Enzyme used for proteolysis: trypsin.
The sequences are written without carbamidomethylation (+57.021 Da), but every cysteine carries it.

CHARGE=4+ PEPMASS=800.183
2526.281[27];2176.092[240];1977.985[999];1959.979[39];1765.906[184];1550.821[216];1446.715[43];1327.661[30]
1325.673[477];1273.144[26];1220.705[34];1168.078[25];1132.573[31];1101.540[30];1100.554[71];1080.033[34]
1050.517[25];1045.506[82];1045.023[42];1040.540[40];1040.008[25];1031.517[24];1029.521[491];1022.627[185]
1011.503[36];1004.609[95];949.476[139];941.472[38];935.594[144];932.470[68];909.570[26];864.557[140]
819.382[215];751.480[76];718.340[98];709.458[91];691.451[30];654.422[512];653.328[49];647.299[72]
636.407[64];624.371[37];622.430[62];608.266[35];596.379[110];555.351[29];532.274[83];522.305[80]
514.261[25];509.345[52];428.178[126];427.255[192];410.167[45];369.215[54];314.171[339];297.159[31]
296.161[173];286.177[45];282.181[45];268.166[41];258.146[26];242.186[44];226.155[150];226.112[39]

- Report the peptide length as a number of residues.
  Its length is 30 residues.

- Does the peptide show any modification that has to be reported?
  Yes. To be listed: acetylation on the N-terminus.

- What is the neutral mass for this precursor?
  3196.703 Da, obtained as 4 × (m/z − 1.00728).

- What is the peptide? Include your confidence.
  1. (ac)-ATVLKVPIASPTPDSQPKPQAPLTADQQEK (confidence 0.99)

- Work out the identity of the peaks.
  226.155: int(PK), 242.186: int(LK), 258.146: y2-H2O, 282.181: int(PIA), 286.177: a3, 296.161: b3-H2O, 297.159: int(PQA), 314.171: b3, 369.215: int(PIAS), 427.255: b4, 428.178: int(PDSQ), 514.261: y4-H2O, 522.305: int(PKPQA), 532.274: y4, 555.351: b5, 636.407: b6-H2O, 647.299: y5, 653.328: int(PDSQPK), 654.422: b6, 718.340: y6, 751.480: b7, 819.382: y7, 864.557: b8, 932.470: y8, 935.594: b9, 1004.609: b10-H2O, 1011.503: y9-H2O, 1022.627: b10, 1029.521: y9, 1031.517: y19-NH3++, 1080.033: y20-NH3++, 1100.554: y10, 1325.673: y12, 1550.821: y14, 1765.906: y16, 1959.979: y18-H2O, 1977.985: y18, 2176.092: y20, 2526.281: y24-H2O

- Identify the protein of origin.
  CRAL-TRIO domain-containing protein (SMACR_03125, A0A8S8ZZQ3), residues 2 to 31.